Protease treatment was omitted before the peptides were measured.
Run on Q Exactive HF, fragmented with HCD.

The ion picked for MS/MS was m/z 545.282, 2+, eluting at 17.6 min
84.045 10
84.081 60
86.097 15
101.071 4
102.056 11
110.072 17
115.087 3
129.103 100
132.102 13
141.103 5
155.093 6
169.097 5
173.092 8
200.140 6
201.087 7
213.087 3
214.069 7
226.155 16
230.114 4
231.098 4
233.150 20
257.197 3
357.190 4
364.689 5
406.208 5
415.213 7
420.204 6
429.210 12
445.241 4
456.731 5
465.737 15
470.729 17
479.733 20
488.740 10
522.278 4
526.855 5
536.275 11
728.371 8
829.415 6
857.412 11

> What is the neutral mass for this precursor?
The m/z less the proton mass (1.00728), all multiplied by 2, is 1088.549 Da.

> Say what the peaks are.
m/z 132.102: y1
m/z 233.150: y2
m/z 445.241: y8^2
m/z 201.087: b2
m/z 357.190: b3
m/z 728.371: b7
m/z 364.689: b7^2
m/z 857.412: b8
m/z 429.210: b8^2
m/z 479.733: b9^2
m/z 420.204: b8-18^2
m/z 470.729: b9-18^2
m/z 173.092: a2
m/z 829.415: a8
m/z 536.275: p-18^2
m/z 84.045: imm(E-18)
m/z 84.081: imm(K-17)
m/z 86.097: imm(L/I)
m/z 102.056: imm(E)

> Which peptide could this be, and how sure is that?
AERKGGEETL
Confidence: almost certain, 99%

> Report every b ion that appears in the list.
b2, b3, b7, b8 and b9.

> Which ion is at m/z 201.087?
m/z 201.087 is identified as b2, representing the first 2 residues (AE), charge 1+.